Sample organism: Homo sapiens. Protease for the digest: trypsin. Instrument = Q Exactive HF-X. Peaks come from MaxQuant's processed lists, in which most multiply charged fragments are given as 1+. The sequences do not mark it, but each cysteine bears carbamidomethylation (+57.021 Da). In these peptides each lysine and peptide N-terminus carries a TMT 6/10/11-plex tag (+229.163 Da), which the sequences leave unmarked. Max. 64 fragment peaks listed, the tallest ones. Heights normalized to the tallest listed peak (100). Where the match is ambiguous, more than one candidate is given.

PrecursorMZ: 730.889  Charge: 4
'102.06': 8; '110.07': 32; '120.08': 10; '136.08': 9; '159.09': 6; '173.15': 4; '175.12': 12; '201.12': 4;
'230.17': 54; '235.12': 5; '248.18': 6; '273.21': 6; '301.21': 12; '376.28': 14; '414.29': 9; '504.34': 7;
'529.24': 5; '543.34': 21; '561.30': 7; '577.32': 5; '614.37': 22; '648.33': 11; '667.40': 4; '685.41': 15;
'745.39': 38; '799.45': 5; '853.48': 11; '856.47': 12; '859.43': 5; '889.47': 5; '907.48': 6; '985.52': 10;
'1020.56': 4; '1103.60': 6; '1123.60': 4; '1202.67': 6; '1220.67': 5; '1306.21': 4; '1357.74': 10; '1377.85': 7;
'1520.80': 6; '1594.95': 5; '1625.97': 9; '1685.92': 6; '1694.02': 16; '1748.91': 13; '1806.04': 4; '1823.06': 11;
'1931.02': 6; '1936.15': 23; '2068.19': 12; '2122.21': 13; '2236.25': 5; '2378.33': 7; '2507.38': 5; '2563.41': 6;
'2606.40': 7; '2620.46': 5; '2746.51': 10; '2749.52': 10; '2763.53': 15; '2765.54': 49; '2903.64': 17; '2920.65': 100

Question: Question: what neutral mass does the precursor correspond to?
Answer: 2919.527 Da, the result of (m/z minus 1.00728) times 4.

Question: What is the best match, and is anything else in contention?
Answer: SM(+15.99)IASTAITVHYLDLSLNPSGEVTR
Probability: 99%
Next best: nothing close

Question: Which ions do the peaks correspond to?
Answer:
- cleaved tag, 230.17
- y7, 745.39
- Imm-H, 110.07
- b14, 1748.91
- y1, 175.12
- y6, 648.33
- b11, 1357.74
- Imm-Y, 136.08
- Imm-E, 102.06
- y5, 561.30
- b12, 1520.80
- b10-H2O, 1202.67
- b9-H2O, 1103.60
- b7, 907.48
- b16-H2O, 1931.02
- int HYLD, 529.24
- y8, 859.43
- b7-H2O, 889.47
- b10, 1220.67
- b3, 577.32
- b8, 1020.56

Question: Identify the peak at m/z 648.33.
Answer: The signal at m/z 648.33 is annotated y6: the last 6 residues (SGEVTR), charge 1+.

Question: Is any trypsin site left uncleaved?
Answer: No.